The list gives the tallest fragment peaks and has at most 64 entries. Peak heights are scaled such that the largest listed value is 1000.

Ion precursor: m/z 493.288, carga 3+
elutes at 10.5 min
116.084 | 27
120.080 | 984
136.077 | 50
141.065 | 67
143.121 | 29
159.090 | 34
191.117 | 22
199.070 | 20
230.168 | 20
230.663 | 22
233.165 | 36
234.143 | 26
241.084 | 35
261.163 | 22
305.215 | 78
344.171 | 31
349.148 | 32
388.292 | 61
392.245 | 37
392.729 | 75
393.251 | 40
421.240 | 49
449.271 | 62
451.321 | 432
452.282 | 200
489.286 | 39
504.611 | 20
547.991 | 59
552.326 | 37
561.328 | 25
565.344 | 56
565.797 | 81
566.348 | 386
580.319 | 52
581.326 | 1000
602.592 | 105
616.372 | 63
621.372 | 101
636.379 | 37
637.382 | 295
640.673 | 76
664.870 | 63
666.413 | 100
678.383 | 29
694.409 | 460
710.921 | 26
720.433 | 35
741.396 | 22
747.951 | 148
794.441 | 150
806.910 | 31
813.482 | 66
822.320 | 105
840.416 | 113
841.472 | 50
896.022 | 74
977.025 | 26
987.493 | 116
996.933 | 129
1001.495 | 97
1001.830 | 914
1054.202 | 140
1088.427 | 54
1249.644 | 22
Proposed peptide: (+304.21)-FELFADK(+304.21) [0.99]
Elemental formula: C58[13C]14H110N10[15N]4O18
Monoisotopic mass: 1476.8474 Da
Cleavages seen: 6 of 6
Neutral mass: 1476.842 Da
Peptide ends: one end was not made by the enzyme
Residues whose order the peaks leave open: none
Peak assignments:
451.32: y1+
566.35: y2+
637.38: y3+
392.73: y4++
449.27: y5++
452.28: b1+
581.33: b2+
694.41: b3+
841.47: b4+
666.41: a3+
813.48: a4+
120.08: imm. F
305.22: cleaved tag

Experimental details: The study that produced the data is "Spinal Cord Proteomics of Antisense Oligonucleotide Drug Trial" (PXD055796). Organism: Homo sapiens. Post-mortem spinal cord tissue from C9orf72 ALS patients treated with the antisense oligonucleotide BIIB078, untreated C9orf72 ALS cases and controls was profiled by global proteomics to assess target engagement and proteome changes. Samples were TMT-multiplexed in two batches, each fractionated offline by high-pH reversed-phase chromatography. Experimental condition: run type: fraction series; material: spinal cord tissue; extract: high-pH reversed-phase peptide fraction; fraction: 06. The protease used was trypsin. Fragment spectra were generated by HCD and measured on Orbitrap Astral.